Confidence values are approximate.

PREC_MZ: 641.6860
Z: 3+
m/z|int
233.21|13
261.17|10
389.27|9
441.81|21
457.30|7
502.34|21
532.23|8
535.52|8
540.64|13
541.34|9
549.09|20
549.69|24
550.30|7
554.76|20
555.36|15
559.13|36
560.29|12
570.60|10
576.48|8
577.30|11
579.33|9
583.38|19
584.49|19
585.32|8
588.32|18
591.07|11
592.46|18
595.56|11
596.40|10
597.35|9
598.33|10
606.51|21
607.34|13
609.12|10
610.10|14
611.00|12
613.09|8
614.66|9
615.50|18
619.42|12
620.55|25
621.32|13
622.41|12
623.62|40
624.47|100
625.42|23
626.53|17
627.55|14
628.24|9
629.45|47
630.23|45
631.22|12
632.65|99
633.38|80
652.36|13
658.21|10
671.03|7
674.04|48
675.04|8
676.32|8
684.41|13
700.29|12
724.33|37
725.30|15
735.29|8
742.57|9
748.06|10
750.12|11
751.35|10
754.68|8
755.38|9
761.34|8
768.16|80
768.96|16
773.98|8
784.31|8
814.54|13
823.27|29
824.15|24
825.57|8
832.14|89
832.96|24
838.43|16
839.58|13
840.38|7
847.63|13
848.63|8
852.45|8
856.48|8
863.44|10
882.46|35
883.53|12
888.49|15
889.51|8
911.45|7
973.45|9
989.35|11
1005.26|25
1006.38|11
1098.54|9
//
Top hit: FLQSTVGGLHATQPPTIR (prob. 99%)
Mods: none
Calculated mass: 1922.0374 Da
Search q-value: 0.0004
Precursor neutral mass: 1922.036 Da
Labelled peaks: {"624.47": "y12²⁺", "832.14": "y16²⁺", "768.16": "y15²⁺ or b15²⁺", "674.04": "y13²⁺", "724.33": "y14²⁺", "583.38": "y5", "888.49": "y17²⁺", "233.21": "a2", "577.30": "b5", "261.17": "b2", "389.27": "y3 or b3", "676.32": "b6", "671.03": "b13²⁺"}

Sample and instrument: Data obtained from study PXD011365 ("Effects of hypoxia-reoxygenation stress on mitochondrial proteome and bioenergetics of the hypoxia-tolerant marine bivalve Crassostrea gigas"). The sample is from Magallana gigas. Proteins were subjected to digestion with trypsin. Low-resolution MS/MS; allow 0.5 m/z on fragment masses.